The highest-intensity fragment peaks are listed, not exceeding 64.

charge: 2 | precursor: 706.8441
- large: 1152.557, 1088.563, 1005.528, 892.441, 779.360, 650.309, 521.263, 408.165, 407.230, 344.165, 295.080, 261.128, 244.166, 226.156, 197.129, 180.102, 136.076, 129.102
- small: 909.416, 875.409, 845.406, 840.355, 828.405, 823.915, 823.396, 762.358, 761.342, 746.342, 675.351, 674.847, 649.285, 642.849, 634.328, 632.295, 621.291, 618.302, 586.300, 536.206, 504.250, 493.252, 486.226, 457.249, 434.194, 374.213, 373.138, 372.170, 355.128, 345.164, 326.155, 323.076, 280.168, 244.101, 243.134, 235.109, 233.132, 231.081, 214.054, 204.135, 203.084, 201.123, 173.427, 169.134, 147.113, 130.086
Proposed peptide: IM(ox)M(ox)LLEENYPK
Posterior probability: 99%
Alternatives: -
Modifications: oxidation on M2 and oxidation on M3; Matched intensity: 67%; Backbone bonds with an ion: 9 of 10; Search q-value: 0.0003; Protein's organism: Fusobacterium nucleatum; Precursor neutral mass: 1411.674 Da
Labelled peaks:
129.102 y1-H2O
130.086 y1-NH3
136.076 immonium Y
147.113 y1
197.129 b2-CH4SO
226.156 y2-H2O
233.132 a2
243.134 LE internal
244.166 y2
261.128 b2
295.080 M(ox)M(ox) internal
344.165 b3-CH4SO
355.128 EEN-H2O internal
373.138 EEN internal
374.213 M(ox)LL internal
407.230 y3
408.165 b3
457.249 b4-CH4SO
504.250 y4-NH3
521.263 y4
632.295 y5-H2O
634.328 b5
650.309 y5
674.847 p-CH4SO++
675.351 p-CH4SO++ isotope
761.342 y6-H2O
779.360 y6
875.409 y7-NH3
892.441 y7
1005.528 y8
1088.563 y9-CH4SO
1152.557 y9

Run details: Organism(s): Fusobacterium nucleatum subsp. nucleatum ATCC 23726. Experimental condition: strain: ATCC 23726. Proteins were cut into peptides with trypsin. Setup: Orbitrap Fusion, HCD.